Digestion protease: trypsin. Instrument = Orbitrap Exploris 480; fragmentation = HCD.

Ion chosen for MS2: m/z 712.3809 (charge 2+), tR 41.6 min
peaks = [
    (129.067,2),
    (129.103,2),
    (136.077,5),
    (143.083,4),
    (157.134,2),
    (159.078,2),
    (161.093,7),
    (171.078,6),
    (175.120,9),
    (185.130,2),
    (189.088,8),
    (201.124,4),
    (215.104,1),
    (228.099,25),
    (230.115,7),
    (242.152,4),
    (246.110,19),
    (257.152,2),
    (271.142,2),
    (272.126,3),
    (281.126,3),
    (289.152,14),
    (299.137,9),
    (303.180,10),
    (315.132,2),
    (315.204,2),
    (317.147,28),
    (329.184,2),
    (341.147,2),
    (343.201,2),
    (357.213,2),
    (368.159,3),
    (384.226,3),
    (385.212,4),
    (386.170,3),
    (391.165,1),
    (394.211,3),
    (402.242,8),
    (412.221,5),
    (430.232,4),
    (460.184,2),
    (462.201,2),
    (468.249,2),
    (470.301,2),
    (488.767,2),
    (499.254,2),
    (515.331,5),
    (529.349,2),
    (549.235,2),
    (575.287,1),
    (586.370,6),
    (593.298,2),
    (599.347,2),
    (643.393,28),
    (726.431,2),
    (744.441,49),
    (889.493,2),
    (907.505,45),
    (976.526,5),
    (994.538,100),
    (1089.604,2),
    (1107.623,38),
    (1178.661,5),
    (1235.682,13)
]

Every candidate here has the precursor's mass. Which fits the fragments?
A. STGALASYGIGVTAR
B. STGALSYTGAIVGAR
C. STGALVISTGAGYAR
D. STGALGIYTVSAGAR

B. b and y ions matched: 9 for A, 15 for B, 9 for C and 10 for D.

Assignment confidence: very strong, 99%
Fragment annotation: 994.54 -> y10 | 744.44 -> y8 | 907.51 -> y9 | 1107.62 -> y11 | 317.15 -> b4 | 643.39 -> y7 | 228.10 -> b3-18 | 246.11 -> b3 | 289.15 -> a4 | 1235.68 -> y13 | 303.18 -> y3 | 299.14 -> b4-18 | 175.12 -> y1 | 189.09 -> b2 | 161.09 -> a2 | 230.12 -> int. TGA | 171.08 -> b2-18 | 586.37 -> y6 | 976.53 -> y10-18 | 136.08 -> imm. Y | 515.33 -> y5 | 1178.66 -> y12 | 412.22 -> b5-18 | 242.15 -> int. GAL | 430.23 -> b5 | 201.12 -> int. LS | 343.20 -> int. TGAL | 159.08 -> int. TG | 329.18 -> int. GALS | 726.43 -> y8-18 | 157.13 -> int. AL-28 | 129.07 -> int. GA | 499.25 -> b6-18 | 185.13 -> int. AL | 1089.60 -> y11-18 | 488.77 -> y10-18(2+) | 889.49 -> y9-18